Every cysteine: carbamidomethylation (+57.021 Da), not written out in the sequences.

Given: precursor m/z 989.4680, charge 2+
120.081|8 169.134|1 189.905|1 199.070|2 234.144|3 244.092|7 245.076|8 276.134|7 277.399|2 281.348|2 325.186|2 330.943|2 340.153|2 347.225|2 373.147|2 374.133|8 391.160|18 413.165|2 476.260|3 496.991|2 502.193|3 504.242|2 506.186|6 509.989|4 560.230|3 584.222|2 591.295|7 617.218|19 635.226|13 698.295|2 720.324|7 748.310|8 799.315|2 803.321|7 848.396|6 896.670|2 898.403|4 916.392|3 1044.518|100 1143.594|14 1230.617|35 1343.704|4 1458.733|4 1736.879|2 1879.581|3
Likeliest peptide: EDFQDISVPVQEDELSK [confident, 99%]
Modifications: none; Precursor error: -0.0 ppm; Explained intensity: 84%; Taxon: Homo sapiens
Fragment matches: imm(F) (120.081); y(2)+ (234.144); QD internal (244.092); b(2)+ (245.076); FQ internal (276.134); PVQ internal (325.186); y(3)+ (347.225); b(3)-H2O+ (374.133); DFQ internal (391.160); b(4)-H2O+ (502.193); FQDI internal (504.242); DFQD internal (506.186); y(5)+ (591.295); b(5)-H2O+ (617.218); b(5)+ (635.226); PVQEDE internal (698.295); b(6)+ (748.310); y(7)+ (848.396); b(8)-H2O+ (916.392); y(9)+ (1044.518); y(10)+ (1143.594); y(11)+ (1230.617); y(12)+ (1343.704); y(13)+ (1458.733)

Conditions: The biological source of the sample is Homo sapiens. Digested with trypsin. Fragmentation | HCD.